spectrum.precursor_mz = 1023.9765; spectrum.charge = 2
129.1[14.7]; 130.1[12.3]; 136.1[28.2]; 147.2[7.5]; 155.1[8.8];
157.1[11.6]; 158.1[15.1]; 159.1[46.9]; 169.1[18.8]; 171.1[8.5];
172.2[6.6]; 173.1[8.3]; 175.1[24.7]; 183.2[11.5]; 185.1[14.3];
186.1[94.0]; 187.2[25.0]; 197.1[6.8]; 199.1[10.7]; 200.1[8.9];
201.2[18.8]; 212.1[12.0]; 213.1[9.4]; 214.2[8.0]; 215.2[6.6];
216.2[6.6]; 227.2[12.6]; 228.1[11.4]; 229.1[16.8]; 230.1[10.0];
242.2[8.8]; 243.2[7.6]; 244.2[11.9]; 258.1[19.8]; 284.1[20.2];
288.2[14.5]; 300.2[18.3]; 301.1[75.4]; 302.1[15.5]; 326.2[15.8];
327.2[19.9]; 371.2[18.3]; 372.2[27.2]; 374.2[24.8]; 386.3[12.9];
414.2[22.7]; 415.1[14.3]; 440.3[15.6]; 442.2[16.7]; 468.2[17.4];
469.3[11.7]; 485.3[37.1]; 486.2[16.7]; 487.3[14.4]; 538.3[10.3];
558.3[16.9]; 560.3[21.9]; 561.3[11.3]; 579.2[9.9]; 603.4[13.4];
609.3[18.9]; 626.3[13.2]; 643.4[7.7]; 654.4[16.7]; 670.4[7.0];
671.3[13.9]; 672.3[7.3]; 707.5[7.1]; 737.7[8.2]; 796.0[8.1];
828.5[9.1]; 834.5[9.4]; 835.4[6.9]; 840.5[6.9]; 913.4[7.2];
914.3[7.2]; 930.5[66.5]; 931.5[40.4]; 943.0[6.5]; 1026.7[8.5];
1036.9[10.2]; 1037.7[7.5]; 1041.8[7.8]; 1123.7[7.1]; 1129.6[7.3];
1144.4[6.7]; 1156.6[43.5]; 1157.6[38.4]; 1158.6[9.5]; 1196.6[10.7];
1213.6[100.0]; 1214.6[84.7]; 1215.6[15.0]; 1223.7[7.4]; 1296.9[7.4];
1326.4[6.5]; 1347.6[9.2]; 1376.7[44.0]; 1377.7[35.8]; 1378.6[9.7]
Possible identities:
#1 NADIAWYGPEPSWWAQR: 0.99
Molecular formula: C96H127N25O26; Theoretical neutral mass: 2045.9384 Da; Source protein: NUDIX hydrolase (MSMEI_1017, I7FIX8); Residues the ladder does not order: N1-A2, P9-E10, P11-W13, A15-Q16
Peak annotations:
m/z 175.1: y1 +R
m/z 374.2: y3 +AQ
m/z 560.3: y4 +W
m/z 930.5: y7 +PSW
m/z 1156.6: y9 +PE
m/z 1213.6: y10 +G
m/z 1376.7: y11 +Y
m/z 186.1: b2 +NA
m/z 301.1: b3 +D
m/z 414.2: b4 +I
m/z 485.3: b5 +A
m/z 671.3: b6 +W
m/z 834.5: b7 +Y
m/z 157.1: y1-H2O
m/z 913.4: y7-NH3
m/z 169.1: b2-NH3
m/z 284.1: b3-NH3
m/z 468.2: b5-NH3
m/z 654.4: b6-NH3
m/z 386.3: a4
m/z 643.4: a6
m/z 158.1: a2 or y1-NH3
m/z 1196.6: b11-H2O or y10-NH3
m/z 136.1: Y immonium
m/z 159.1: W immonium
m/z 672.3: b6 13C
m/z 931.5: y7 13C
m/z 1157.6: y9 13C
m/z 1377.7: y11 13C

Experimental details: Sample: Mycolicibacterium smegmatis. Conditions of this sample: material: whole cells; medium: Middlebrook 7H9; time: mid-exponential phase (OD600 0.8); genotype: wild type. Enzyme: trypsin. Recorded on Orbitrap Fusion. The fragment scans are low resolution (about ±0.5 m/z).